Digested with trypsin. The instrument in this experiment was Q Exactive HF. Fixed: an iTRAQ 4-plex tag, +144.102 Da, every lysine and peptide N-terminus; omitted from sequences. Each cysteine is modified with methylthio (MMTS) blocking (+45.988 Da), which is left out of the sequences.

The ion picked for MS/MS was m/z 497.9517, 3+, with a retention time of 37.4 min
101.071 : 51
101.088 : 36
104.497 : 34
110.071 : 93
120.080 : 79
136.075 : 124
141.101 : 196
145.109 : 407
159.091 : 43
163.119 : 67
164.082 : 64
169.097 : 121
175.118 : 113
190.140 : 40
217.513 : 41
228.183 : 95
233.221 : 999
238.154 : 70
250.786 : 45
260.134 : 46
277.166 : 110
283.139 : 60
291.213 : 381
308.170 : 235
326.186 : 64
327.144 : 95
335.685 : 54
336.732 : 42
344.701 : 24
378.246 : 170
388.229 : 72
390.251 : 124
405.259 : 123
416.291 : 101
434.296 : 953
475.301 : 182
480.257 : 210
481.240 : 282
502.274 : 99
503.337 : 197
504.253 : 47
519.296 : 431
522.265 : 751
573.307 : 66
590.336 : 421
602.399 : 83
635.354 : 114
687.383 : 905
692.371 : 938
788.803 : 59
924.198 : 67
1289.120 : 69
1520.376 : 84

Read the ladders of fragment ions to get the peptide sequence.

The precursor sits at m/z 497.9517 with charge 3+, so the neutral mass is 1490.833 Da.

Stepping through the y ions from the C-terminus, beginning from water plus a proton (19.018):
y1 291.213: +272.195 = K(+144.10)
y2 405.259: +114.046 = N
y3 519.296: +114.037 = N
y4 590.336: +71.040 = A
y5 687.383: +97.047 = P
From the last y ion up to MH+: 804.46 = an unresolved gap

b fragments, read from the N-terminus, starting with one proton (1.007):
b1 308.170: +307.163 = Y with the terminal +144.10
b3 522.265: +214.095 = maybe D + V; order not shown
b4 635.354: +113.089 = L/I
b5 692.371: +57.017 = G

b 692.371 plus y 687.383 differs from the neutral mass plus two protons by 113.09 = L/I

These singly charged ions give only part of the sequence: Y{214.095}LGLPANNK. L = Leu or Ile.

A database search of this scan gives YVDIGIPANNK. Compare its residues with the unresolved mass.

Gap 214.095 -> VD (214.095)
The whole peptide comes to 1490.834 Da, against 1490.833 measured.

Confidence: 99%
Explained peaks: 291.213 (y1 +K); 405.259 (y2 +N); 519.296 (y3 +N); 590.336 (y4 +A); 687.383 (y5 +P); 308.170 (b1 +Y); 522.265 (b3 +VD); 635.354 (b4 +I); 692.371 (b5 +G); 388.229 (y2-NH3); 502.274 (y3-NH3); 573.307 (y4-NH3); 335.685 (y5-NH3++); 504.253 (b3-H2O); 141.101 (internal PA-CO); 169.097 (internal PA); 283.139 (internal PAN); 136.075 (imm(Y)); 145.109 (intact tag)